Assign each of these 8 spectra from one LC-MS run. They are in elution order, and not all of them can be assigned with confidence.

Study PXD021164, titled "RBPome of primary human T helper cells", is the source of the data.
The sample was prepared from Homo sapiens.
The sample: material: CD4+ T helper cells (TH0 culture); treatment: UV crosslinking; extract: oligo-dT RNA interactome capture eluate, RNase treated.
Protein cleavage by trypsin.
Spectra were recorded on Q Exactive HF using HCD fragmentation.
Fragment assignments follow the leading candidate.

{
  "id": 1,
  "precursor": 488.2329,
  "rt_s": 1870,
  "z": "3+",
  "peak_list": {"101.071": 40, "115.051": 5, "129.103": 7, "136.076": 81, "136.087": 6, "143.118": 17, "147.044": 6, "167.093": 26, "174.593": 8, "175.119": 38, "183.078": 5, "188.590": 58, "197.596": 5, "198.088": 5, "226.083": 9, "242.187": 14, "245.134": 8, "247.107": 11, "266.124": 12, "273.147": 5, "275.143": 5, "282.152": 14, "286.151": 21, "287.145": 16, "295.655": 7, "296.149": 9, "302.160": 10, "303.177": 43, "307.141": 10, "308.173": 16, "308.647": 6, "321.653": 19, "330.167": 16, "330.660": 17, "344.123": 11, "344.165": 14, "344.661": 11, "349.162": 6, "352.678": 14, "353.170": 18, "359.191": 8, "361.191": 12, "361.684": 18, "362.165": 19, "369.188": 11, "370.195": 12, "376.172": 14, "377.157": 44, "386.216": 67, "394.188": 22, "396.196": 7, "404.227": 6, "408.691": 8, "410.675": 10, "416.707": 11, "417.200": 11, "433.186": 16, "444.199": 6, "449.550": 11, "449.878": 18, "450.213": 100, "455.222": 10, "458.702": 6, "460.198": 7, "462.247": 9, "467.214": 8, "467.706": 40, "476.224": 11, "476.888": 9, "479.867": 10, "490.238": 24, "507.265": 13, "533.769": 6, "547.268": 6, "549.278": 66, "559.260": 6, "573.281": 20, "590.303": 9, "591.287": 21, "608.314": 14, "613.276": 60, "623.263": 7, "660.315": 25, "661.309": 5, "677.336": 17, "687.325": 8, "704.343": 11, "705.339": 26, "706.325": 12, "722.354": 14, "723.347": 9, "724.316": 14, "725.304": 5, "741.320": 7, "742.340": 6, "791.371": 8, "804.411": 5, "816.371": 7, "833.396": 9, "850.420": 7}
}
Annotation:
175.12  y1 +R
303.18  y2 +Q
450.21  y3 +M(+15.99)
613.28  y4 +Y
307.14  y4²⁺
741.32  y5 +Q
394.19  b3 +QAH(+57.02)
197.60  b3²⁺
507.27  b4 +L
608.31  b5 +T
722.35  b6 +N
361.68  b6²⁺
850.42  b7 +Q
286.15  y2-NH3
386.22  y3-CH4SO
433.19  y3-NH3
549.28  y4-CH4SO
275.14  y4-CH4SO²⁺
677.34  y5-CH4SO
724.32  y5-NH3
183.08  b2-NH3
376.17  b3-H2O
377.16  b3-NH3
188.59  b3-H2O²⁺
490.24  b4-NH3
245.13  b4-H2O²⁺
590.30  b5-H2O
591.29  b5-NH3
295.66  b5-H2O²⁺
296.15  b5-NH3²⁺
704.34  b6-H2O
705.34  b6-NH3
352.68  b6-H2O²⁺
353.17  b6-NH3²⁺
833.40  b7-NH3
416.71  b7-H2O²⁺
417.20  b7-NH3²⁺
101.07  a1
266.12  internal AH(+57.02)
308.17  internal H(+57.02)L
136.08  imm. Y
Potential peptides:
- QAH(+57.02)LTNQYM(+15.99)QR [0.65]
- (+57.02)-QAHLTNQYM(+15.99)QR [0.10]
- something else [0.25]
Too few site-determining ions to place the modification firmly.

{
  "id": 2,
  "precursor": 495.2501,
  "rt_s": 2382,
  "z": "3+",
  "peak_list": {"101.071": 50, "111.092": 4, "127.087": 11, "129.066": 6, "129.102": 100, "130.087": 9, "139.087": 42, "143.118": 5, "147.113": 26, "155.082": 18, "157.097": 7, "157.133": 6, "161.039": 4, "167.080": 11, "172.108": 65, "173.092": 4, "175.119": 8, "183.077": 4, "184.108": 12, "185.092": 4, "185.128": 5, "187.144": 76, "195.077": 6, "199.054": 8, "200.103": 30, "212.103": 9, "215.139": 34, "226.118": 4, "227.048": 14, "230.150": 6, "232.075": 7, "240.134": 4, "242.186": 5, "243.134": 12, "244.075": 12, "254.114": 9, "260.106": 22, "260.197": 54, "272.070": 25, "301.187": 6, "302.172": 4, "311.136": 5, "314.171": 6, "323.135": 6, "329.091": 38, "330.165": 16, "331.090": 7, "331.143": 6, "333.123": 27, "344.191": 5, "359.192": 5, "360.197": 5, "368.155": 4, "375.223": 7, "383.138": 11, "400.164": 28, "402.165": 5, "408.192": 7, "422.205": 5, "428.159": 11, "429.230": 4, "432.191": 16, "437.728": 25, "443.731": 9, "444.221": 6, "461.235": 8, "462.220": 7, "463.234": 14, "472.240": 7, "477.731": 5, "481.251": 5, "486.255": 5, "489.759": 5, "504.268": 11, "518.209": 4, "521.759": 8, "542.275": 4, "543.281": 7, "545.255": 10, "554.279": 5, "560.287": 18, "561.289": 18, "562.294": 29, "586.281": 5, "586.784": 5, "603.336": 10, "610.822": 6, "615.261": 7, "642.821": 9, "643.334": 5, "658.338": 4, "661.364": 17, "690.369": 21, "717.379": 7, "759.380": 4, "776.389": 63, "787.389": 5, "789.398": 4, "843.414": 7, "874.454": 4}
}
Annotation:
147.11  y1 +K
408.19  y3 +NM(+15.99)
545.26  y4 +H
658.34  y5 +L
843.41  y7 +NA
422.21  y7²⁺
521.76  y9²⁺ +AQ
586.28  y10²⁺ +E
642.82  y11²⁺ +L
129.07  b1 +(+57.02)-A
200.10  b2 +A
129.10  y1-H2O
130.09  y1-NH3
230.15  y2-CH4SO
344.19  y3-CH4SO
481.25  y4-CH4SO
477.73  y8-NH3²⁺
489.76  y9-CH4SO²⁺
554.28  y10-CH4SO²⁺
610.82  y11-CH4SO²⁺
101.07  a1
172.11  a2
586.78  y10²⁺ isotope
Potential peptides:
- (+57.02)-AALEAQNALHNM(+15.99)K [0.65]
- something else [0.35]

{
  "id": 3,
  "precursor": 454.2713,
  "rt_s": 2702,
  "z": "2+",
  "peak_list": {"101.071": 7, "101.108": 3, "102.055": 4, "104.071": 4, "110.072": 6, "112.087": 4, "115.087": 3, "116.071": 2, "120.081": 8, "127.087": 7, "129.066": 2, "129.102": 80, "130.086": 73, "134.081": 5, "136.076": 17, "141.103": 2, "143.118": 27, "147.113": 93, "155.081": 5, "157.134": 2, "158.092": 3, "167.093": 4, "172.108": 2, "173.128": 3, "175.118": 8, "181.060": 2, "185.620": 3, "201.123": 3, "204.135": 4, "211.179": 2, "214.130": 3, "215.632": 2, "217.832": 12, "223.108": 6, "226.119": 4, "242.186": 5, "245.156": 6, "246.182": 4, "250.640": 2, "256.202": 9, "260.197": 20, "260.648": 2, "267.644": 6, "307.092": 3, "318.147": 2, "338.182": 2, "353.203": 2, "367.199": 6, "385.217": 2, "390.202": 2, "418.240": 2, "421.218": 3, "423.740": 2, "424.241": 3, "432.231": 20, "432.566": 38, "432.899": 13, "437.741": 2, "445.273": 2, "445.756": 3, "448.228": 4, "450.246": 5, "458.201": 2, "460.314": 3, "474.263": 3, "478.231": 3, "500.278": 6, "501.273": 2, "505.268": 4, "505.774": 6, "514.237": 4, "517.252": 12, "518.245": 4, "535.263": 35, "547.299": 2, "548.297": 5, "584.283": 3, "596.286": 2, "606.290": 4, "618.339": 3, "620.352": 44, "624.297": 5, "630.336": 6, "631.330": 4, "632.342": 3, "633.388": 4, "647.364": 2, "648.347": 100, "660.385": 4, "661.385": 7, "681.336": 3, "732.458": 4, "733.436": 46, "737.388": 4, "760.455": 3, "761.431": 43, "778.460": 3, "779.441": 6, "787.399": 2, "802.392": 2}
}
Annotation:
147.11  y1 +K
260.20  y2 +L
460.31  y4 +SL
214.13  b1 +(+57.02)-R
448.23  b3 +YA
535.26  b4 +S
648.35  b5 +L
761.43  b6 +L
129.10  y1-H2O
130.09  y1-NH3
242.19  y2-H2O
517.25  b4-H2O
630.34  b5-H2O
620.35  a5
733.44  a6
445.76  parent-NH3²⁺
173.13  internal SL-CO
201.12  internal SL
101.11  imm. K
112.09  imm. R-NH3
136.08  imm. Y
Potential peptides:
- (+57.02)-RYASLLK [0.80]
- something else [0.20]

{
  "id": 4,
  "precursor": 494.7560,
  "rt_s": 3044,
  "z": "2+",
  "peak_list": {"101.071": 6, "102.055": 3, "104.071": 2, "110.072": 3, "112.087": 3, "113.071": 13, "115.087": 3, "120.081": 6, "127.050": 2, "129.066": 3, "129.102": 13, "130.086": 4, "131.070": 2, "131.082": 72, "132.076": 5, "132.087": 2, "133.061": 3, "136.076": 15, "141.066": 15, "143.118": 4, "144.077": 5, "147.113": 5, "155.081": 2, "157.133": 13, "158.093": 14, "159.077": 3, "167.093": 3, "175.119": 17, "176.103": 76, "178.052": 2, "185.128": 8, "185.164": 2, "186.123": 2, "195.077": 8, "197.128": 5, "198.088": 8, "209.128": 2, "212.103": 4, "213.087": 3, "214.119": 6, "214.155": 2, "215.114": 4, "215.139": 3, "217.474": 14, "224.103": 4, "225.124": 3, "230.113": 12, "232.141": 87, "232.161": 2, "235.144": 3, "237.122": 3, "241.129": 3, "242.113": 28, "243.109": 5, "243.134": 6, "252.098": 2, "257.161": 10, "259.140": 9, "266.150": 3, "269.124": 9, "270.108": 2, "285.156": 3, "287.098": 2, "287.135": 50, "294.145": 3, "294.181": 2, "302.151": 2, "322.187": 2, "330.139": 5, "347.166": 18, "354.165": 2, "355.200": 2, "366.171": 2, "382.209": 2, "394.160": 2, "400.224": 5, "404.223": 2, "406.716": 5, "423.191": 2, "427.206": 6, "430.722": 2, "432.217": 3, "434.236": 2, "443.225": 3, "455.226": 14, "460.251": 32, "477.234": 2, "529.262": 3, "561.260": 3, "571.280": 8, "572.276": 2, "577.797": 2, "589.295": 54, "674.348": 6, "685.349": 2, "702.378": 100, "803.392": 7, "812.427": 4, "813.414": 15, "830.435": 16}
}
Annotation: nothing assigned
Potential peptides: unidentified

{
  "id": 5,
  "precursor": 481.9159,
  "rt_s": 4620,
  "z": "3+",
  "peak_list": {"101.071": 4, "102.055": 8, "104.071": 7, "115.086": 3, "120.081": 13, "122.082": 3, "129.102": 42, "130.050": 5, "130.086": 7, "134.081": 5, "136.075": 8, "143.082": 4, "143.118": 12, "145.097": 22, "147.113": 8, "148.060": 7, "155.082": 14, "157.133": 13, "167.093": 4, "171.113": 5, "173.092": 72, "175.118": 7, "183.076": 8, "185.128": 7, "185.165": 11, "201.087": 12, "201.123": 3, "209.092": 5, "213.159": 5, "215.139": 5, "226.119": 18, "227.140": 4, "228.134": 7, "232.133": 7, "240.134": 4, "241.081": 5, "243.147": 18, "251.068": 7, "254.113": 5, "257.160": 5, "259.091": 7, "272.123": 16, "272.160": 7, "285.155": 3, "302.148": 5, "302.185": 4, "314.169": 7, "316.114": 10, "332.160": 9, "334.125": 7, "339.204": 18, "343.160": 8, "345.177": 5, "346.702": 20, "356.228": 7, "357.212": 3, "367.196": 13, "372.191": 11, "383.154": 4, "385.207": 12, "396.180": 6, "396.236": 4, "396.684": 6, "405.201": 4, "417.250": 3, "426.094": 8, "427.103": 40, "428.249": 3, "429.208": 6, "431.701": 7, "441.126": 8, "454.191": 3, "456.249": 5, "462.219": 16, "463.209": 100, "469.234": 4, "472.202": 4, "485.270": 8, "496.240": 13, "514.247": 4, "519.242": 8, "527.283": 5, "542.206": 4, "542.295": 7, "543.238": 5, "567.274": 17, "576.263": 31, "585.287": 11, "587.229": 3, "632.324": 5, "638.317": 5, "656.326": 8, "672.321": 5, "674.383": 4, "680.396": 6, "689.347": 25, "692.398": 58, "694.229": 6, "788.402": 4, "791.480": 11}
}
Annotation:
148.06  y1 +E
334.13  y2 +E(+57.02)
462.22  y3 +K
576.26  y4 +N
689.35  y5 +L
345.18  y5²⁺
201.09  b2 +EA
272.12  b3 +A
385.21  b4 +L
514.25  b5 +E
585.29  b6 +A
656.33  b7 +A
130.05  y1-H2O
316.11  y2-H2O
672.32  y5-NH3
183.08  b2-H2O
254.11  b3-H2O
367.20  b4-H2O
496.24  b5-H2O
567.27  b6-H2O
638.32  b7-H2O
102.06  a1
173.09  a2
357.21  a4
314.17  internal ALE
356.23  internal LNK
429.21  internal NKE(+57.02)
542.30  internal LNKE(+57.02)
Potential peptides:
- EAALEAAVLNKE(+57.02)E [0.60]
- EAALEAAVLNKEE(+57.02) [0.15]
- something else [0.25]
Too few site-determining ions to place the modification firmly.

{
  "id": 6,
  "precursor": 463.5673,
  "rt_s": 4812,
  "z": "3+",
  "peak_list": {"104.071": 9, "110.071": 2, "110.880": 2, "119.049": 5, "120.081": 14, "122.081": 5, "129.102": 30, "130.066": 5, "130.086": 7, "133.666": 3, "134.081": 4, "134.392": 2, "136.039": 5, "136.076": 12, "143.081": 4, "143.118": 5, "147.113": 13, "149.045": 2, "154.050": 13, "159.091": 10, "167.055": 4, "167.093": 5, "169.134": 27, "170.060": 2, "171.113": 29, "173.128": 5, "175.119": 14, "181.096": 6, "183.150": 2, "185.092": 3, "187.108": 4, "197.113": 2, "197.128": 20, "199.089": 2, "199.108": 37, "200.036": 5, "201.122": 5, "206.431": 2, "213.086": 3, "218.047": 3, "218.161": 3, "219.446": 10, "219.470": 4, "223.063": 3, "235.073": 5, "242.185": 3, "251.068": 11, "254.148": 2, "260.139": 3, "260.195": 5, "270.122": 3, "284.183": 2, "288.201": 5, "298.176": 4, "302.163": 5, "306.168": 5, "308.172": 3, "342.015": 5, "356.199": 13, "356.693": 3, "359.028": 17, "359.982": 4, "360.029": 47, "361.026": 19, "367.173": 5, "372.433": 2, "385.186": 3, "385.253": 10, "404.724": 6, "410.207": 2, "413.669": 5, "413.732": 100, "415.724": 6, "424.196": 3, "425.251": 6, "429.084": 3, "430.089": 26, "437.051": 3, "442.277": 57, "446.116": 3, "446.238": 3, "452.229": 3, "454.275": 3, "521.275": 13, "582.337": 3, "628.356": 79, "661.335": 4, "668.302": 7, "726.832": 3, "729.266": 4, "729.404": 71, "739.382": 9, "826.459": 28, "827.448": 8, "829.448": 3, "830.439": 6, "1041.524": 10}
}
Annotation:
147.11  y1 +K
260.20  y2 +L
454.28  y3 +H(+57.02)
284.18  y4²⁺ +L
829.45  y6 +FD
1041.52  y8 +PD
521.28  y8²⁺
201.12  b2 +IS
129.10  y1-H2O
130.09  y1-NH3
242.19  y2-H2O
173.13  a2
110.07  imm. H
120.08  imm. F
Potential peptides:
- ISM(+15.99)PDFDLH(+57.02)LK [0.40]
- something else [0.60]

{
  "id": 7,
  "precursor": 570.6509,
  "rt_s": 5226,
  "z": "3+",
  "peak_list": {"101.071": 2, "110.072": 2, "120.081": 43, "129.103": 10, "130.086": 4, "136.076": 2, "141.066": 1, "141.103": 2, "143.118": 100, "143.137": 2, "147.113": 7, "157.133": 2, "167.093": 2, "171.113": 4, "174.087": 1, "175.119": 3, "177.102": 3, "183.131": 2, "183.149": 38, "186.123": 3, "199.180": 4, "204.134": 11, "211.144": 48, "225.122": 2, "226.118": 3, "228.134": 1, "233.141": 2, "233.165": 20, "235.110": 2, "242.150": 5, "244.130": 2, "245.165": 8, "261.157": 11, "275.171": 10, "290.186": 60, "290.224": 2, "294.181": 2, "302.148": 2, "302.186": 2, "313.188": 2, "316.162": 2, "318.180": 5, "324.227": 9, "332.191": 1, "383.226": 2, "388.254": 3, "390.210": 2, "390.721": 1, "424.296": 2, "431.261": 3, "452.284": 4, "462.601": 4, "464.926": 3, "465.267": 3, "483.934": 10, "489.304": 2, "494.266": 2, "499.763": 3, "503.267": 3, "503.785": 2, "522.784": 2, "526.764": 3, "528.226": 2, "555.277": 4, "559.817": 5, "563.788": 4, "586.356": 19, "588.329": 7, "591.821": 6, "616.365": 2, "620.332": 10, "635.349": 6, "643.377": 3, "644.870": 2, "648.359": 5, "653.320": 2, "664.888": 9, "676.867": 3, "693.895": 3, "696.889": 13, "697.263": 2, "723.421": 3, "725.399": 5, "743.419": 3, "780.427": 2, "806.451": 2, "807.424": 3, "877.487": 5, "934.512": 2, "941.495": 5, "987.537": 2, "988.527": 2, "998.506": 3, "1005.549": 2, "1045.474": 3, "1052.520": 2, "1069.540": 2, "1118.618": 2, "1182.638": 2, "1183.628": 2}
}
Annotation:
147.11  y1 +K
204.13  y2 +G
275.17  y3 +A
388.25  y4 +L
489.30  y5 +T
586.36  y6 +P
723.42  y7 +H
941.50  y9 +AM(+15.99)
1069.54  y10 +Q
1182.64  y11 +I
591.82  y11²⁺
648.36  y12²⁺ +L
696.89  y13²⁺ +P
464.93  y13³⁺
171.11  b1 +(+57.02)-L
318.18  b2 +F
987.54  b8
129.10  y1-H2O
130.09  y1-NH3
186.12  y2-H2O
806.45  y8-CH4SO
877.49  y9-CH4SO
1005.55  y10-CH4SO
1052.52  y10-NH3
526.76  y10-NH3²⁺
559.82  y11-CH4SO²⁺
616.37  y12-CH4SO²⁺
664.89  y13-CH4SO²⁺
143.12  a1
290.19  a2
183.15  internal PL-CO
211.14  internal PL
242.15  internal IQ
313.19  internal IQA
324.23  internal PLI
383.23  internal PTLA
452.28  internal PLIQ
101.07  imm. Q
110.07  imm. H
120.08  imm. F
Potential peptides:
- (+57.02)-LFPLIQAM(+15.99)HPTLAGK [0.85]
- something else [0.15]

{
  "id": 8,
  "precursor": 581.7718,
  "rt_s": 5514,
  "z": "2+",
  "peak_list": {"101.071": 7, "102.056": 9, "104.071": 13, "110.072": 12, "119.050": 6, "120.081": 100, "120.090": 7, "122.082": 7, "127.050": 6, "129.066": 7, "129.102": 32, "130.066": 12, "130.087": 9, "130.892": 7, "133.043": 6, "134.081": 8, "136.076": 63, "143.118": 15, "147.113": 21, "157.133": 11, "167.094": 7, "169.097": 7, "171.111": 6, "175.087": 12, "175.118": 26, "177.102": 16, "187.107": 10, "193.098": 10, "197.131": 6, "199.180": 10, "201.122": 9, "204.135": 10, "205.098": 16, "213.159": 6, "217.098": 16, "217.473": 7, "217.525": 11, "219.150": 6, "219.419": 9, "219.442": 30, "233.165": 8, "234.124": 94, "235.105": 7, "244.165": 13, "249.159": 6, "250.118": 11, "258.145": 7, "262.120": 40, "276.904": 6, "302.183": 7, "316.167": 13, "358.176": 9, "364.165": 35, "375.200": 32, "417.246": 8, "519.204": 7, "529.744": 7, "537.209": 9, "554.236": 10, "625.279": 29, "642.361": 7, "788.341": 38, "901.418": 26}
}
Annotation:
147.11  y1 +K
204.14  y2 +G
364.17  y3 +C(+57.02)
554.24  y4 +W(+3.99)
625.28  y5 +A
788.34  y6 +Y
901.42  y7 +L
262.12  b2 +NF
375.20  b3 +L
129.10  y1-H2O
130.09  y1-NH3
187.11  y2-NH3
537.21  y4-NH3
358.18  b3-NH3
234.12  a2
120.08  imm. F
133.04  imm. C(cam)
136.08  imm. Y
Potential peptides:
- NFLYAW(+3.99)C(+57.02)GK [0.90]